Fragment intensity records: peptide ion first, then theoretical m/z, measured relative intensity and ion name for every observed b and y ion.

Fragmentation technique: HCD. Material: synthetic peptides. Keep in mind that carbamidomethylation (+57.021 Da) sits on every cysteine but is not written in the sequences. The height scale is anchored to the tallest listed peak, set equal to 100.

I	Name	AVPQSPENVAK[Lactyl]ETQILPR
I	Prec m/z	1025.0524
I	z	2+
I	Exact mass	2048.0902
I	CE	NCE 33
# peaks
(171.113,3) (b2)
(175.119,27) (y1)
(268.166,4) (b3)
(272.172,42) (y2)
(385.256,25) (y3)
(483.256,5) (b5)
(498.340,8) (y4)
(626.398,4) (y5)
(727.446,24) (y6)
(783.928,10) (y13(2+))
(823.394,5) (b8)
(856.489,39) (y7)
(922.463,12) (b9)
(940.000,23) (y16(2+))
(1056.605,40) (y8)
(1127.642,100) (y9)
(1226.710,26) (y10)
(1340.753,19) (y11)
(1469.796,11) (y12)
(1566.849,99) (y13)
(1653.881,45) (y14)
(1878.992,7) (y16)
$$$$

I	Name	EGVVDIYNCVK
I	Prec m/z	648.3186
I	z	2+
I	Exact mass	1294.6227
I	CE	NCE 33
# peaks
(147.113,19) (y1)
(187.071,55) (b2)
(246.181,10) (y2)
(286.140,44) (b3)
(385.208,4) (b4)
(398.705,1) (y6(2+))
(406.212,23) (y3)
(500.235,5) (b5)
(520.255,30) (y4)
(683.318,67) (y5)
(796.402,45) (y6)
(911.429,100) (y7)
(1010.498,58) (y8)
(1109.566,4) (y9)
(1166.587,3) (y10)
$$$$

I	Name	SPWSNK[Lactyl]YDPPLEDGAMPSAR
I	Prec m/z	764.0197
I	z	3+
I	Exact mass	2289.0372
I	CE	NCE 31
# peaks
(175.119,8) (y1)
(185.092,12) (b2)
(215.624,7) (y4(2+))
(246.156,3) (y2)
(333.188,3) (y3)
(371.171,12) (b3)
(386.685,5) (b6(2+))
(430.241,92) (y4)
(458.203,12) (b4)
(467.208,3) (y9(2+))
(468.217,3) (b7(2+))
(525.730,8) (b8(2+))
(561.281,44) (y5)
(572.277,14) (y11(2+))
(574.256,19) (b9(2+))
(620.803,100) (y12(2+))
(622.783,9) (b10(2+))
(632.318,13) (y6)
(679.325,1) (b11(2+))
(689.340,69) (y7)
(772.362,25) (b6)
(804.367,57) (y8)
(829.870,2) (b14(2+))
(933.409,55) (y9)
(935.426,10) (b7)
(979.435,1) (b17(2+))
(1046.494,22) (y10)
(1050.453,65) (b8)
(1143.546,33) (y11)
(1147.505,8) (b9)
(1240.599,4) (y12)
(1357.642,4) (b11)
(1658.733,1) (b14)
$$$$

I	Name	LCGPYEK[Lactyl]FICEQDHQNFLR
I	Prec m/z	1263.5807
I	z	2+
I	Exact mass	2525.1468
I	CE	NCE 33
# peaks
(175.119,61) (y1)
(288.203,15) (y2)
(331.143,12) (b3)
(435.271,18) (y3)
(549.314,29) (y4)
(677.373,34) (y5)
(814.432,100) (y6)
(929.459,31) (y7)
(1057.517,31) (y8)
(1186.560,31) (y9)
$$$$

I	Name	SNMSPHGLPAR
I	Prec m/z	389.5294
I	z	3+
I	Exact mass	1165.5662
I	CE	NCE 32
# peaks
(172.108,11) (y3(2+))
(175.119,57) (y1)
(202.082,44) (b2)
(246.156,6) (y2)
(325.690,100) (y6(2+))
(333.123,2) (b3)
(343.209,47) (y3)
(374.217,82) (y7(2+))
(417.733,20) (y8(2+))
(420.155,3) (b4)
(456.293,10) (y4)
(461.216,2) (b9(2+))
(483.253,21) (y9(2+))
(513.314,82) (y5)
(540.274,13) (y10(2+))
(650.373,28) (y6)
(747.426,17) (y7)
(834.458,5) (y8)
$$$$

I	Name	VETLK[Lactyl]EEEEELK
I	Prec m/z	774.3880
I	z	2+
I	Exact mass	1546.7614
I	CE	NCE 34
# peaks
(147.113,30) (y1)
(229.118,76) (b2)
(260.197,15) (y2)
(330.166,53) (b3)
(389.239,14) (y3)
(443.250,8) (b4)
(518.282,13) (y4)
(553.267,16) (y8(2+))
(609.809,8) (y9(2+))
(647.325,19) (y5)
(701.335,4) (b11(2+))
(776.367,31) (y6)
(905.410,81) (y7)
(1105.526,100) (y8)
(1218.610,29) (y9)
(1319.658,42) (y10)
$$$$

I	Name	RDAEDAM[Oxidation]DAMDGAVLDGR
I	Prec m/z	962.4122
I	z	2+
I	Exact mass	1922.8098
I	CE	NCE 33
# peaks
(175.119,16) (y1)
(232.140,100) (y2)
(272.135,13) (b2)
(347.167,7) (y3)
(460.251,4) (y4)
(472.215,9) (b4)
(587.242,42) (b5)
(658.279,4) (b6)
(687.378,44) (y7)
(920.341,3) (b8)
(1004.483,16) (y10)
$$$$